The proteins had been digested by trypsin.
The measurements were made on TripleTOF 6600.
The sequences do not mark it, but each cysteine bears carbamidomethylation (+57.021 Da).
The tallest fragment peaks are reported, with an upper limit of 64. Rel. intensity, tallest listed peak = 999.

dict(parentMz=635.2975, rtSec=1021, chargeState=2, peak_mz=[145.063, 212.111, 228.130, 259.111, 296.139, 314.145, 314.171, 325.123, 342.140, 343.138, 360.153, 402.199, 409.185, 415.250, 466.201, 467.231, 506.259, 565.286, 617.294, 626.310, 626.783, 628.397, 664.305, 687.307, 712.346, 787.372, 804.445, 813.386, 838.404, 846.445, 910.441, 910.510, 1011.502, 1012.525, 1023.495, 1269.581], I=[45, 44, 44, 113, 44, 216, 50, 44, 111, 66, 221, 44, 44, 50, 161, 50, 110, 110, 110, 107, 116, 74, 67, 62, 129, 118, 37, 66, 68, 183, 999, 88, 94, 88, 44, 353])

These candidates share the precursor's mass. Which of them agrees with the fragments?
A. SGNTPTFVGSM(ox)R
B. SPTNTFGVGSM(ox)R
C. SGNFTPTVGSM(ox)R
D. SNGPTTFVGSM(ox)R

It is A, SGNTPTFVGSM(ox)R.

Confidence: 99%
Assigned peaks: y8 (910.44), precursor (1269.58), b4 (360.15), y8-CH4SO (846.45), y4 (466.20), y6 (712.35), b8-NH3 (787.37), precursor-NH3^2 (626.78), b3 (259.11), b4-H2O (342.14), y9^2 (506.26), y5 (565.29), precursor-H2O^2 (626.31), y9 (1011.50), b4-NH3 (343.14), y7 (813.39), b7-H2O (687.31), b2 (145.06), y3 (409.19)